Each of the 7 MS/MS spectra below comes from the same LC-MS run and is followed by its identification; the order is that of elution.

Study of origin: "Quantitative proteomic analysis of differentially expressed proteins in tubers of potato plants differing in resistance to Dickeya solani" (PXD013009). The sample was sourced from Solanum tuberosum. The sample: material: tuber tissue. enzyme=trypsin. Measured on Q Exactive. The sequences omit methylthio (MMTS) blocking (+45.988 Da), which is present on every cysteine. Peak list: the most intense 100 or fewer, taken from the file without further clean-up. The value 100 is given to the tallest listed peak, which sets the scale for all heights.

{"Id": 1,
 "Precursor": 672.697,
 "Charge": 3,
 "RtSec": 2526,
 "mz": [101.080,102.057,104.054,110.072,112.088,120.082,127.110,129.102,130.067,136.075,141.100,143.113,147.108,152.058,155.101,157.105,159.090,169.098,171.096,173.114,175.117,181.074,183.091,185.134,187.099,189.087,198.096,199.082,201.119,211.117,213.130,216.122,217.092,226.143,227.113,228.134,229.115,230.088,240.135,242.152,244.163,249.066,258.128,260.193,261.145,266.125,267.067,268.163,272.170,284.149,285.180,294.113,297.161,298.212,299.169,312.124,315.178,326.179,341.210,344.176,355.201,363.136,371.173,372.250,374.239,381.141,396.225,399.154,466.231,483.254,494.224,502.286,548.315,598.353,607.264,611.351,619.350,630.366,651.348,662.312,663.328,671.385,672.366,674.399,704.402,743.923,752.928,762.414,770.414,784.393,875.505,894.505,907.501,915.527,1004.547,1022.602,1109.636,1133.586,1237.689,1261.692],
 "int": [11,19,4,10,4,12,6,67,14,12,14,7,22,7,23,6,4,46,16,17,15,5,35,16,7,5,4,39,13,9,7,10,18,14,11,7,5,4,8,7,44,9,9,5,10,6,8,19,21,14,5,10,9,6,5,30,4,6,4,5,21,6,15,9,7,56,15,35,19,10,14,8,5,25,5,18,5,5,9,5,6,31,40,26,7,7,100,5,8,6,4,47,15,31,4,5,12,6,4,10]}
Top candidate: [Gln->pyro-Glu]-QAESIPAVQSKPAQPEKPK [99%]
Calculated mass: 2015.0688 Da; Matched intensity: 40%; Backbone bonds with an ion: 10 of 18
Peak assignments: 752.928 [y14²⁺] | 129.102 [y1-H2O] | 381.141 [b4-H2O] | 894.505 [y8] | 244.163 [y2] | 399.154 [b4] | 312.124 [b3] | 598.353 [y5] | 355.201 [y6-NH3²⁺] | 268.163 [int. PAV] | 102.057 [immonium E] | 611.351 [int. PAVQSK] | 396.225 [int. PAVQ] | 494.224 [b5-H2O] | 1109.636 [y10] | 483.254 [int. QPEK] | 651.348 [int. PAQPEK] | 743.923 [y14-H2O²⁺] | 704.402 [y13²⁺] | 242.152 [y4-H2O²⁺] | 662.312 [b7-H2O] | 1022.602 [y9] | 619.350 [y11²⁺] | 299.169 [int. AVQ] | 1237.689 [y11]

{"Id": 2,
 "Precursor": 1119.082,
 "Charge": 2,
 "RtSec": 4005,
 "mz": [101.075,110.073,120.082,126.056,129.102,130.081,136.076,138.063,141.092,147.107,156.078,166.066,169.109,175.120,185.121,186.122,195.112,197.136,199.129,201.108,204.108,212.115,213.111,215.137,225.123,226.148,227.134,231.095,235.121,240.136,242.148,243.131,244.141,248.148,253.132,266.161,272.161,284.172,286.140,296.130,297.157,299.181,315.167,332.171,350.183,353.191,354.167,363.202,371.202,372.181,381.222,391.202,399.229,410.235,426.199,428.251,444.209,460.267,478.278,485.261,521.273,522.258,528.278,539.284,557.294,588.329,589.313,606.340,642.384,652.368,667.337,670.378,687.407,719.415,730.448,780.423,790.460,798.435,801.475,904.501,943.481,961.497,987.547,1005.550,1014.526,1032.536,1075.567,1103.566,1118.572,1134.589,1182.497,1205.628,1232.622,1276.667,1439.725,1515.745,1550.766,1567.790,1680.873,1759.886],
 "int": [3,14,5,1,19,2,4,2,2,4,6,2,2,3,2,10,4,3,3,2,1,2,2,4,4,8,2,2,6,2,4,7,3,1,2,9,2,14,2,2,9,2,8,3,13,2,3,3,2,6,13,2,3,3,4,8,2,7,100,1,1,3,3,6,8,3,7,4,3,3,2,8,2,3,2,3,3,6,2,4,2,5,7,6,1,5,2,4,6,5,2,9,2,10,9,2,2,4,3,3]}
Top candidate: GKELELQYAAETNALQPPHK [99%]
Calculated mass: 2236.1488 Da; Matched intensity: 70%; Backbone bonds with an ion: 17 of 19
Peak assignments: 478.278 [y4] | 129.102 [y1-H2O] | 284.172 [y2] | 110.073 [immonium H] | 381.222 [y3] | 186.122 [b2] | 1276.667 [y12] | 297.157 [b3-H2O] | 1205.628 [y11] | 1439.725 [y13] | 266.161 [y2-H2O] | 557.294 [b5] | 315.167 [b3] | 670.378 [b6] | 428.251 [b4] | 460.267 [y4-H2O] | 589.313 [y5-NH3] | 987.547 [y9-H2O] | 1005.550 [y9] | 798.435 [b7] | 235.121 [int. PH] | 539.284 [b5-H2O] | 1032.536 [b9] | 961.497 [b8] | 1134.589 [y10] | 242.148 [int. LQ] | 136.076 [immonium Y] | 606.340 [y5] | 1103.566 [b10] | 195.112 [int. PP] | 904.501 [y8] | 1567.790 [y14] | 1759.886 [b16] | 332.171 [int. PPH] | 1680.873 [y15] | 780.423 [b7-H2O] | 642.384 [a6] | 790.460 [y7] | 652.368 [b6-H2O] | 719.415 [y6] | 1550.766 [y14-NH3] | 1232.622 [b11] | 943.481 [b8-H2O] | 667.337 [b12²⁺] | 485.261 [int. ELEL] | 1014.526 [b9-H2O]

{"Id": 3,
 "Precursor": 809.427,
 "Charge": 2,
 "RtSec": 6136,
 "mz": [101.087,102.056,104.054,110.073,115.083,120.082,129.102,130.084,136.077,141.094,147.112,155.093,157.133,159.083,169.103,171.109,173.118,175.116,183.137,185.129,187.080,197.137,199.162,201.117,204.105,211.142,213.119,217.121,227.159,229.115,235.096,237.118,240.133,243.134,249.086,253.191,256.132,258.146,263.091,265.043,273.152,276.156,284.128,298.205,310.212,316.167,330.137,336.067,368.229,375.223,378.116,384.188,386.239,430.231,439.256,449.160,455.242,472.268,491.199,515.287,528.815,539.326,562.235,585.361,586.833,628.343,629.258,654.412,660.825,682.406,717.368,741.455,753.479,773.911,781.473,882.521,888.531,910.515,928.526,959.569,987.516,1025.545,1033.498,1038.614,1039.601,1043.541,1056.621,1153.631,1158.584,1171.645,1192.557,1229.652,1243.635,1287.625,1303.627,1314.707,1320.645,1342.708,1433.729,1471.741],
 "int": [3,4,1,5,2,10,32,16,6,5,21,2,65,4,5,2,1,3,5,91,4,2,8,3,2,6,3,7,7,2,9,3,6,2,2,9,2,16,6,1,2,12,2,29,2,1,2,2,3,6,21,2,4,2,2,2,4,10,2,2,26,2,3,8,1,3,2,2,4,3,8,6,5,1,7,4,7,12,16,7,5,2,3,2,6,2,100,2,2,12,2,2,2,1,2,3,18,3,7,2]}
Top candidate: ALLCDPAFRPLVEK [99%]
Calculated mass: 1616.8419 Da; Matched intensity: 68%; Backbone bonds with an ion: 11 of 13
Peak assignments: 1056.621 [y9] | 185.129 [b2] | 157.133 [a2] | 129.102 [y1-H2O] | 528.815 [y9²⁺] | 147.112 [y1] | 378.116 [int. LCD] | 1320.645 [y11] | 258.146 [y2-H2O] | 130.084 [y1-NH3] | 276.156 [y2] | 1171.645 [y10] | 472.268 [int. PAFR] | 120.082 [immonium F] | 585.361 [y5] | 717.368 [y12²⁺] | 1433.729 [y12] | 888.531 [y7] | 959.569 [y8] | 375.223 [y3] | 1039.601 [y9-NH3] | 263.091 [int. LC] | 660.825 [y11²⁺] | 102.056 [immonium E] | 1342.708 [b12] | 1314.707 [a12] | 682.406 [int. PAFRPL] | 1033.498 [b9] | 562.235 [b5] | 1038.614 [y9-H2O] | 491.199 [int. LLCD] | 439.256 [int. PLVE] | 1303.627 [y11-NH3] | 1471.741 [b13] | 310.212 [int. PLV] | 1243.635 [b11] | 1153.631 [y10-H2O] | 773.911 [y13²⁺] | 316.167 [int. PAF]

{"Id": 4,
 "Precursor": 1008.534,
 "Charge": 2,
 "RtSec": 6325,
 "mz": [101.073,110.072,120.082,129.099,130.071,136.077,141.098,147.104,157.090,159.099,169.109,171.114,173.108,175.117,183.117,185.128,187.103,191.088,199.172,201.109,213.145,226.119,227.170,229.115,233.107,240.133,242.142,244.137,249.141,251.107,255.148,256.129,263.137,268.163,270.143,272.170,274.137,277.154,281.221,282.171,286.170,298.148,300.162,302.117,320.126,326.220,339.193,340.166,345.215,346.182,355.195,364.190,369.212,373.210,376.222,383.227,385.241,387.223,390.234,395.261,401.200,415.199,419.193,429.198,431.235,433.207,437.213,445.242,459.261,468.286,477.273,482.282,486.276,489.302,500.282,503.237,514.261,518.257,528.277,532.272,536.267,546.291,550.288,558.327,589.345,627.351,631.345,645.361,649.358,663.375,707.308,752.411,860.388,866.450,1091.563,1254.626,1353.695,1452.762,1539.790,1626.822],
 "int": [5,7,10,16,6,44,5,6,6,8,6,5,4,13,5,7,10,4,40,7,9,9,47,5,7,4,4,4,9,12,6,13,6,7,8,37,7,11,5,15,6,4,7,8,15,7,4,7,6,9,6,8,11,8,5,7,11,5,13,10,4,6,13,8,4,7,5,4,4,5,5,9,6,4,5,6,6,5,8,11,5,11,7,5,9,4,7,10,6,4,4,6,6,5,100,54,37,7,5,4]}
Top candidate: ILYSSVVYPQNYGFIPR [99%]
Calculated mass: 2015.0516 Da; Matched intensity: 41%; Backbone bonds with an ion: 11 of 16
Peak assignments: 1091.563 [y9] | 1254.626 [y10] | 136.077 [immonium Y] | 1353.695 [y11] | 272.170 [y2] | 175.117 [y1] | 390.234 [b3] | 256.129 [int. SSV-H2O] | 546.291 [y9²⁺] | 120.082 [immonium F] | 645.361 [b6-H2O] | 589.345 [y5] | 373.210 [int. SSVV] | 364.190 [int. LYS] | 274.137 [int. SSV] | 1452.762 [y12] | 255.148 [y2-NH3] | 752.411 [y6] | 1539.790 [y13] | 477.273 [b4] | 866.450 [y7] | 1626.822 [y14] | 663.375 [b6] | 459.261 [b4-H2O]

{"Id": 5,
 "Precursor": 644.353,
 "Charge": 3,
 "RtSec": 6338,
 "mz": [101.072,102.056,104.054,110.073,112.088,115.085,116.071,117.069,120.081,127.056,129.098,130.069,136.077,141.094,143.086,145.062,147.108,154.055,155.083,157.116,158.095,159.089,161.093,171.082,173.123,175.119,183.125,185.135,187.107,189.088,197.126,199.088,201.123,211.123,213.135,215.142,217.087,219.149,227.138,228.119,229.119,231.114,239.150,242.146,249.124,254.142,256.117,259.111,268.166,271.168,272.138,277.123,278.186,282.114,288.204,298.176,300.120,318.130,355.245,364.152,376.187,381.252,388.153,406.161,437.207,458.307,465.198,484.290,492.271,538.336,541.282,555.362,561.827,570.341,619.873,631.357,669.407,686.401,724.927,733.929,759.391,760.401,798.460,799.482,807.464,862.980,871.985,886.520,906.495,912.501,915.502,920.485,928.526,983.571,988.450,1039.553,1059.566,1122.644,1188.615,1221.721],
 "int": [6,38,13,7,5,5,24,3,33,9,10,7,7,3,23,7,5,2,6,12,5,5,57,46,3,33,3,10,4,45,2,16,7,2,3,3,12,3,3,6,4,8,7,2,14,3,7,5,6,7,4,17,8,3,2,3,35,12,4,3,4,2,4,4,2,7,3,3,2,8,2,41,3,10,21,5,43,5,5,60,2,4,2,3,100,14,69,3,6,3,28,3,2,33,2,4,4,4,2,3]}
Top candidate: TSEFEVVRPSLMPGLLR [99%]
Calculated mass: 1930.0346 Da; Matched intensity: 68%; Backbone bonds with an ion: 15 of 16; Source protein: phenylalanine--tRNA ligase (KY290_003698, A0ABQ7WU47); Protein's organism: Solanum tuberosum
Peak assignments: 807.464 [y14²⁺] | 871.985 [y15²⁺] | 733.929 [y13²⁺] | 161.093 [a2] | 189.088 [b2] | 669.407 [y12²⁺] | 555.362 [y5] | 102.056 [immonium E] | 300.120 [b3-H2O] | 983.571 [y9] | 175.119 [y1] | 120.081 [immonium F] | 915.502 [y16²⁺] | 619.873 [y11²⁺] | 862.980 [y15-H2O²⁺] | 104.054 [immonium M] | 318.130 [b3] | 570.341 [y10²⁺] | 538.336 [y5-NH3] | 278.186 [y5²⁺] | 201.123 [int. SL] | 458.307 [y4] | 155.083 [int. PG] | 268.166 [int. PGL] | 906.495 [y16-H2O²⁺] | 724.927 [y13-H2O²⁺] | 686.401 [y6] | 112.088 [immonium R-NH3] | 1122.644 [y10-NH3] | 229.119 [int. EV] | 388.153 [int. EFE-H2O] | 376.187 [int. FEV] | 355.245 [int. VVR] | 406.161 [int. EFE] | 484.290 [int. EVVR] | 364.152 [int. SEF] | 298.176 [int. PSL] | 1221.721 [y11-NH3] | 561.827 [y10-NH3²⁺] | 465.198 [b4] | 799.482 [y7] | 886.520 [y8] | 288.204 [y2] | 381.252 [int. PGLL] | 798.460 [y14-H2O²⁺]

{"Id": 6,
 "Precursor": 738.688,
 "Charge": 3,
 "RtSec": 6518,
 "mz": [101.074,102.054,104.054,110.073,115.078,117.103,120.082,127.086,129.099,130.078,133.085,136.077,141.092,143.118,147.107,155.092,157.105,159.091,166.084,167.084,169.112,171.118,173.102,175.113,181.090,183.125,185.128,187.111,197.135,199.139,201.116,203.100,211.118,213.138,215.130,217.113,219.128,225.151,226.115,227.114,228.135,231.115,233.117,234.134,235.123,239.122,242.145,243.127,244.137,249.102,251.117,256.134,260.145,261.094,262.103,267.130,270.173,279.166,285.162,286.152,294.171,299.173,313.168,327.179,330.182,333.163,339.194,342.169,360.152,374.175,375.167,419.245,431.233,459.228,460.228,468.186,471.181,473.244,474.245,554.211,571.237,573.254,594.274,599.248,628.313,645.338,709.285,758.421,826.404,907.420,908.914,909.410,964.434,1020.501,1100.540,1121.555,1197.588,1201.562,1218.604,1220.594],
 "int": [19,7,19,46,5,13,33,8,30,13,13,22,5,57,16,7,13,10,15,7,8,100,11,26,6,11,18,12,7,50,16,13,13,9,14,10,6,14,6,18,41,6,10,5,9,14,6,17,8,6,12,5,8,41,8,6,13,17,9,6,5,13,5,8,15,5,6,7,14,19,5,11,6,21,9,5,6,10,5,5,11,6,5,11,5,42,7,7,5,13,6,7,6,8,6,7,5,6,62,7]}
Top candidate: VAVQMNDTHPTLCIPELMR [90%]
Calculated mass: 2213.0465 Da; Matched intensity: 25%; Backbone bonds with an ion: 8 of 18
Peak assignments: 1218.604 [y10] | 143.118 [a2] | 110.073 [immonium H] | 645.338 [y5] | 374.175 [int. ELM] | 104.054 [immonium M] | 907.420 [y7] | 299.173 [int. AVQ] | 419.245 [y3] | 1020.501 [y8] | 909.410 [y15²⁺ isotope] | 1121.555 [y9] | 102.054 [immonium E] | 758.421 [y6] | 964.434 [y16-NH3²⁺] | 908.914 [y15²⁺] | 468.186 [int. NDTH] | 628.313 [y5-NH3]

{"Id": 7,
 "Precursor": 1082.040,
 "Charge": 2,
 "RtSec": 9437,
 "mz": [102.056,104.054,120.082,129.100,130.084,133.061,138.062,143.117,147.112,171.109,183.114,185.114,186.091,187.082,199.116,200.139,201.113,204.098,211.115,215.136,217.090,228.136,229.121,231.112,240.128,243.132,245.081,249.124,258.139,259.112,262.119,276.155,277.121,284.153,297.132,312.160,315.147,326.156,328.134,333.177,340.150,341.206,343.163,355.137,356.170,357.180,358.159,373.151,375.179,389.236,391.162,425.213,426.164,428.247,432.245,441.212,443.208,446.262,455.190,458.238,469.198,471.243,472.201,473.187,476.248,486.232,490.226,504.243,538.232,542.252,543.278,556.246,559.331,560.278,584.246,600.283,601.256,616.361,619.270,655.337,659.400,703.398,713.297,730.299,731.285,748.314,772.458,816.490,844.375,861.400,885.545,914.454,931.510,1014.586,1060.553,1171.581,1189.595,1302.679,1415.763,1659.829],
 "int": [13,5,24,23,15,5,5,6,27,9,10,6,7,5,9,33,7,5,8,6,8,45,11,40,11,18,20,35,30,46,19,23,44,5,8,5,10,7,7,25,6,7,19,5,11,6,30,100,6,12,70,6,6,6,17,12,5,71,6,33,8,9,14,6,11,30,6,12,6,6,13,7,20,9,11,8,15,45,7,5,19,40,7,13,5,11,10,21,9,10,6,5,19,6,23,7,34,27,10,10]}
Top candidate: EFNIDELLEEDLSGLGLEK [99%]
Calculated mass: 2162.0631 Da; Matched intensity: 61%; Backbone bonds with an ion: 16 of 18; Source protein: Patellin-3 (KY290_007824, A0ABQ7W8K1); Protein's organism: Solanum tuberosum
Peak assignments: 373.151 [b3-H2O] | 446.262 [y4] | 391.162 [b3] | 616.361 [y6] | 228.136 [int. NI] | 277.121 [b2] | 703.398 [y7] | 249.124 [a2] | 1189.595 [y11] | 200.139 [int. NI-CO] | 358.159 [int. IDE] | 486.232 [b4-H2O] | 147.112 [y1] | 1302.679 [y12] | 120.082 [immonium F] | 276.155 [y2] | 1060.553 [y10] | 816.490 [y8] | 931.510 [y9] | 262.119 [int. FN] | 343.163 [int. NID] | 243.132 [int. EL] | 601.256 [b5-H2O] | 472.201 [int. NIDE] | 730.299 [b6-H2O] | 102.056 [a1] | 389.236 [y3] | 504.243 [b4] | 748.314 [b6] | 476.248 [a4] | 1415.763 [y13] | 861.400 [b7] | 1659.829 [y15] | 471.243 [int. IDEL] | 844.375 [b7-NH3] | 619.270 [b5] | 1171.581 [y11-H2O] | 428.247 [y4-H2O] | 490.226 [int. FNID] | 340.150 [int. IDE-H2O] | 731.285 [b6-NH3]